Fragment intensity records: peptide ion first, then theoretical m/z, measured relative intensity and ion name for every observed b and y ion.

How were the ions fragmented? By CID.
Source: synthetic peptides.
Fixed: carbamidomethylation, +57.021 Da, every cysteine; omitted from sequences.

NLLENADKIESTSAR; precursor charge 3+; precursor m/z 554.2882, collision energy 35
(167.098 2) "y3^2+"
(175.119 5) "y1"
(217.622 1) "y4^2+"
(228.134 105) "b2"
(246.156 15) "y2"
(261.138 11) "y5^2+"
(325.659 17) "y6^2+"
(333.188 51) "y3"
(341.218 93) "b3"
(382.201 17) "y7^2+"
(434.236 68) "y4"
(446.248 19) "y8^2+"
(449.735 12) "b8^2+"
(470.261 30) "b4"
(503.762 20) "y9^2+"
(506.277 82) "b9^2+"
(521.268 265) "y5"
(539.280 40) "y10^2+"
(570.798 183) "b10^2+"
(584.304 5) "b5"
(596.302 81) "y11^2+"
(614.314 49) "b11^2+"
(650.310 132) "y6"
(655.341 19) "b6"
(660.823 379) "y12^2+"
(664.838 18) "b12^2+"
(708.354 130) "b13^2+"
(717.365 1000) "y13^2+"
(743.873 11) "b14^2+"
(763.394 14) "y7"
(770.368 13) "b7"
(773.907 13) "y14^2+"
(891.489 1) "y8"
(898.463 63) "b8"
(1006.516 3) "y9"
(1011.547 39) "b9"
(1140.589 5) "b10"
(1227.622 1) "b11"

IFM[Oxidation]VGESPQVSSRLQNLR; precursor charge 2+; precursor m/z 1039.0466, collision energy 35
(402.246 16) "y3"
(408.195 6) "b3"
(507.264 12) "b4"
(530.305 34) "y4"
(536.815 3) "y9^2+"
(643.389 89) "y5"
(649.370 73) "y11^2+"
(692.886 1000) "y12^2+"
(693.328 1000) "b6"
(717.856 10) "b13^2+"
(774.398 7) "b14^2+"
(780.360 16) "b7"
(785.918 56) "y14^2+"
(799.490 21) "y6"
(835.453 73) "y15^2+"
(838.427 13) "b15^2+"
(877.412 52) "b8"
(886.522 17) "y7"
(895.449 24) "b16^2+"
(908.970 56) "y16^2+"
(973.554 29) "y8"
(1005.471 24) "b9"
(1072.622 3) "y9"
(1104.539 14) "b10"
(1191.571 7) "b11"
(1200.681 26) "y10"
(1384.766 47) "y12"
(1434.705 25) "b13"
(1547.789 12) "b14"
(1570.830 9) "y14"
(1675.847 15) "b15"
(1789.890 11) "b16"
(1902.974 61) "b17"

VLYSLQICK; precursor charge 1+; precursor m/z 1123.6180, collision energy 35
(376.223 22) "b3"
(420.228 329) "y3"
(463.255 86) "b4"
(548.286 659) "y4"
(576.339 229) "b5"
(661.370 465) "y5"
(704.398 806) "b6"
(748.402 822) "y6"
(817.482 881) "b7"
(911.466 1000) "y7"
(977.512 213) "b8"
(1024.550 139) "y8"